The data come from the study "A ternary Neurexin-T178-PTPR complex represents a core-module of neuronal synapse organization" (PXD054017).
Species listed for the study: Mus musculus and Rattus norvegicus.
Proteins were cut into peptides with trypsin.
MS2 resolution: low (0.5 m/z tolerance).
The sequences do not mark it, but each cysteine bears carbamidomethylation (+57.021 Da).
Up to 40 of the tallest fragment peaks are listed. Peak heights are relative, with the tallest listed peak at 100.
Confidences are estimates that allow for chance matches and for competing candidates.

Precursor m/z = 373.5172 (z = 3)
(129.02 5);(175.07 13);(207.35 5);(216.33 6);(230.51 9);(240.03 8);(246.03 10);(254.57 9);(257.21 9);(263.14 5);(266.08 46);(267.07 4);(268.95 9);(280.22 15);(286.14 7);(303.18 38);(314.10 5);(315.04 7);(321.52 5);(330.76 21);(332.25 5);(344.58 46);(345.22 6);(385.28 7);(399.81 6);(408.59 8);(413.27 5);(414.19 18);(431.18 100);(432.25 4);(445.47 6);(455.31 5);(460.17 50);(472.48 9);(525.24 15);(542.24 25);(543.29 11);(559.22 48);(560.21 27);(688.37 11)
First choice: SLTEEQQQR - 90%
PTMs: none
Chemical formula: C44H75N15O19
Monoisotopic mass: 1117.5364 Da
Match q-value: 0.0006
Source protein: TIMELESS-interacting protein (Tipin, Q91WA1)
Neutral mass: 1117.530 Da
Assignments: 175.07: y(1), 280.22: y(4)(2+), 286.14: y(2)-17, 303.18: y(2), 344.58: b(6)(2+) or y(5)(2+), 399.81: b(7)-18(2+), 408.59: b(7)(2+), 414.19: y(3)-17, 431.18: y(3) or b(4), 460.17: y(7)(2+), 472.48: b(8)(2+), 542.24: b(5)-18 or y(4)-17, 559.22: y(4), 688.37: y(5) or b(6)